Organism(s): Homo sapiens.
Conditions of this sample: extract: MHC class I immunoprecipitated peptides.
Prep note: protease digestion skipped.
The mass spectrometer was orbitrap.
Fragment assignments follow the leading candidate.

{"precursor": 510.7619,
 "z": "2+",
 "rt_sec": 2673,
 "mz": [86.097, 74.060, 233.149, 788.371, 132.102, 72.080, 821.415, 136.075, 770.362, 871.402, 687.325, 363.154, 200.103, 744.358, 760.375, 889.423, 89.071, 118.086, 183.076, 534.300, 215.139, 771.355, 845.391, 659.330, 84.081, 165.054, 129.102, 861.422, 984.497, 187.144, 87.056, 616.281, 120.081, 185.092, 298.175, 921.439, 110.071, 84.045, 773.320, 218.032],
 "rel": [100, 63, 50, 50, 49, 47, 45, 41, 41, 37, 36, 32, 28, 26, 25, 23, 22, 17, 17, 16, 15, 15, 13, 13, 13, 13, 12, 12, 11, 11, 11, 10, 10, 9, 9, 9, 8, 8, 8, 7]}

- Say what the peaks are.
  - y1, 132.102
- y2, 233.149
- y7, 821.415
- b2, 200.103
- b5, 616.281
- b6, 687.325
- b7, 788.371
- b8, 889.423
- y2-H2O, 215.139
- b2-NH3, 183.076
- b7-H2O, 770.362
- b8-H2O, 871.402
- a6, 659.330
- a7, 760.375
- a8, 861.422
- Imm-T, 74.060
- Imm-E-H2O, 84.045
- Imm-L/I, 86.097

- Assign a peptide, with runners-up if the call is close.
  AQMREATTL [confident]